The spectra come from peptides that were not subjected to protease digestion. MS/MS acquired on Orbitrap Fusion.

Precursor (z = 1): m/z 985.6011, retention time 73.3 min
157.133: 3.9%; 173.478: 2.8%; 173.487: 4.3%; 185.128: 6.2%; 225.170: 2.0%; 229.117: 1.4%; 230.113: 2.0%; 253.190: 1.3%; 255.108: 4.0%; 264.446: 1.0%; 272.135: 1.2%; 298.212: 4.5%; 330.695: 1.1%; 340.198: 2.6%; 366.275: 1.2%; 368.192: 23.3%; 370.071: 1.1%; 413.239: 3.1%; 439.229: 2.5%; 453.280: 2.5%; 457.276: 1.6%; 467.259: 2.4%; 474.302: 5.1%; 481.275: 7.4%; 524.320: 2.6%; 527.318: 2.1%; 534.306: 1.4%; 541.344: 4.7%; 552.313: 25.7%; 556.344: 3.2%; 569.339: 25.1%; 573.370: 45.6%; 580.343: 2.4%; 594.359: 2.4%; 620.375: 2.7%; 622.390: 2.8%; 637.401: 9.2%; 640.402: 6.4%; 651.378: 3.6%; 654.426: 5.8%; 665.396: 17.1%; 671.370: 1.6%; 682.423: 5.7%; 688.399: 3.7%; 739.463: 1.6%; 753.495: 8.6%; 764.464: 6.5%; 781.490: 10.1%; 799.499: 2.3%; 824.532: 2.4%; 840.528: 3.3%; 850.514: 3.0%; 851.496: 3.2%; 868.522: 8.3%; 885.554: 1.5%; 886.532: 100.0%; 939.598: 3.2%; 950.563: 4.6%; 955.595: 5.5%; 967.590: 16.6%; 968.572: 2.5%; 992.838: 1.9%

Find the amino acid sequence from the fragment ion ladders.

Neutral precursor mass: 984.594 Da, from m/z 985.6011 at charge 1+.

b ladder from the N-terminus, baseline proton = 1.007:
b2 185.128: +184.121 = tentatively A + L/I, order unknown
b3 298.212: +113.084 = L/I
b4 413.239: +115.027 = D
b5 569.339: +156.100 = R
b6 682.423: +113.084 = L/I
b7 781.490: +99.067 = V
b8 868.522: +87.032 = S
MH+ minus water minus the last b ion: 99.07 = V

Sequence with mass gaps: [gap 184.121]LDRLVSV. L stands for leucine or isoleucine, which have the same mass.

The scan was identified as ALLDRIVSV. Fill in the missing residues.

AL accounts for the 184.121 gap (calc. 184.121).
Total: 984.597 Da calculated, 984.594 Da from the precursor.

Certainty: high, 99%
Assignments:
m/z 157.133: a2
m/z 185.128: b2
m/z 229.117: LD internal
m/z 272.135: DR internal
m/z 298.212: b3
m/z 413.239: b4
m/z 541.344: a5
m/z 552.313: b5-NH3
m/z 556.344: y5-NH3
m/z 569.339: b5
m/z 573.370: y5
m/z 654.426: a6
m/z 665.396: b6-NH3
m/z 671.370: y6-NH3
m/z 682.423: b6
m/z 688.399: y6
m/z 753.495: a7
m/z 764.464: b7-NH3
m/z 781.490: b7
m/z 840.528: a8
m/z 850.514: b8-H2O
m/z 851.496: b8-NH3
m/z 868.522: b8
m/z 967.590: precursor-H2O
m/z 968.572: precursor-NH3